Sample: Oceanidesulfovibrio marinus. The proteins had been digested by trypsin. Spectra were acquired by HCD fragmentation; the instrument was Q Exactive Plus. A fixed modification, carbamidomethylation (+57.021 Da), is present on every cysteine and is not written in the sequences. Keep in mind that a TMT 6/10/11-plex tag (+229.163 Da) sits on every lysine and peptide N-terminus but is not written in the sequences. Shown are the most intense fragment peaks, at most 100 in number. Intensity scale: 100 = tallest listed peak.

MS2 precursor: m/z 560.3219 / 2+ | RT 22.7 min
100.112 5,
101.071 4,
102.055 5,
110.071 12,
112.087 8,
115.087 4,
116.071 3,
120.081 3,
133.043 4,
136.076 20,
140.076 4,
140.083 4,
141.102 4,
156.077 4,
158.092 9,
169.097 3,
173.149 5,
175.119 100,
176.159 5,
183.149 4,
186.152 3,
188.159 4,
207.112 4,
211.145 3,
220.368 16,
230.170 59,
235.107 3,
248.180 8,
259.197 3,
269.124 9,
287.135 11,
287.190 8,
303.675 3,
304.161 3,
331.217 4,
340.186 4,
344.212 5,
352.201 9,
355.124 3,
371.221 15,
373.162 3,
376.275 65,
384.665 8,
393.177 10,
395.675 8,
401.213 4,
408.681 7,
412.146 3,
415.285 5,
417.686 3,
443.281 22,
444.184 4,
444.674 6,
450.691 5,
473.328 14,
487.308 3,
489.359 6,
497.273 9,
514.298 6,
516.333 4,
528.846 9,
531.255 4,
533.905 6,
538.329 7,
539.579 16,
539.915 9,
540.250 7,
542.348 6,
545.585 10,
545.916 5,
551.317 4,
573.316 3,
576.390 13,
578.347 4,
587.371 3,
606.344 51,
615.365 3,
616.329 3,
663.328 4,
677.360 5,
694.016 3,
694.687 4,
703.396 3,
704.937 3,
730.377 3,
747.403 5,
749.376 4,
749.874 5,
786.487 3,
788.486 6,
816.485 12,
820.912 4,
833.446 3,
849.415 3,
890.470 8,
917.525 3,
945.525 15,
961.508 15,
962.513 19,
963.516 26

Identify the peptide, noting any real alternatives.
GGVYPIER (high)

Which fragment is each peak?
Imm-E	102.055
Imm-R-NH3	112.087
Imm-Y	136.076
y1-NH3	158.092
y1	175.119
tag ion	230.170
a1	259.197
y2-NH3	287.135
b1	287.190
y2	304.161
internal PIE	340.186
b2	344.212
a3	415.285
b3	443.281
y4-NH3	497.273
y4	514.298
prec-H2O++	551.317
a4	578.347
b4	606.344
y5	677.360
b5	703.396
a6	788.486
b6	816.485
y7	833.446
a7	917.525
b7	945.525

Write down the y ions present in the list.
y1, y2, y4, y5 and y7.

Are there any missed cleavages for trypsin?
Missed cleavages: none.

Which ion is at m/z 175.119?
The ion y1 accounts for m/z 175.119: the last residue (R), charge 1+.

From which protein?
Argininosuccinate synthase (argG, A0A6P1ZFM9), residues 348 to 355.